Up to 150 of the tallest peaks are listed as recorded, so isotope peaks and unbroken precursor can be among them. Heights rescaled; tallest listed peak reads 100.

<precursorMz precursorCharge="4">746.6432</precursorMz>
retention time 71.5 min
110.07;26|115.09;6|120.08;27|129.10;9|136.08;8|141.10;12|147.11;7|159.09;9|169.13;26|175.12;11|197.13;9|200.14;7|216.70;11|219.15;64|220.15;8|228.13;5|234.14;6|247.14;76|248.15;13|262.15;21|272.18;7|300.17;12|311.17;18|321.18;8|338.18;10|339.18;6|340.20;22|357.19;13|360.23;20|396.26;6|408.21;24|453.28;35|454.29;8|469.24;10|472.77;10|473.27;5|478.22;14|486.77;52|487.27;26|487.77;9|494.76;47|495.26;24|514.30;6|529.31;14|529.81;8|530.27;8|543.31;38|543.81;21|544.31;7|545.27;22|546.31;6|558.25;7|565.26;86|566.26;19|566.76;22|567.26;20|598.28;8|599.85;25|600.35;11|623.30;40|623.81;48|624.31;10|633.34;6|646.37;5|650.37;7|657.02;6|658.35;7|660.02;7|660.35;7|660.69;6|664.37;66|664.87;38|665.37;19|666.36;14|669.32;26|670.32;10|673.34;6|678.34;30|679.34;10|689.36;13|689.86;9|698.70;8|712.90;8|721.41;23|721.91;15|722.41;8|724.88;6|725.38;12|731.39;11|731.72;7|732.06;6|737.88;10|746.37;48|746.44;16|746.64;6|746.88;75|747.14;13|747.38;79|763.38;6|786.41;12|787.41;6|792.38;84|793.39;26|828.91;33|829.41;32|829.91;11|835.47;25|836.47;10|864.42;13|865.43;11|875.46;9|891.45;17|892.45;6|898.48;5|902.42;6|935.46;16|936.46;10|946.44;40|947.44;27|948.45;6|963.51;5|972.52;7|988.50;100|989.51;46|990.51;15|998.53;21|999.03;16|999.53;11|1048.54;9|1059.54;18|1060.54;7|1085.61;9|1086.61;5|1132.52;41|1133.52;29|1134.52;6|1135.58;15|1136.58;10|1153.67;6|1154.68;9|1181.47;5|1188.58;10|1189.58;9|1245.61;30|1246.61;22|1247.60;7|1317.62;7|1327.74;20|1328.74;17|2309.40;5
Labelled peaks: no ion series assigned
Top hit: no reliable match
Neutral mass: 2982.544 Da

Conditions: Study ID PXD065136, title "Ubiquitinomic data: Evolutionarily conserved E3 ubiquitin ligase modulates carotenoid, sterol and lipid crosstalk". This sample is of Phaffia rhodozyma origin. Experimental condition: strain: CBS 6938; material: cells; time: 12 h culture; extract: K-ε-GG ubiquitin remnant peptide enrichment. The proteins had been digested by trypsin. The instrument was Q Exactive HF-X, and the fragmentation method was HCD.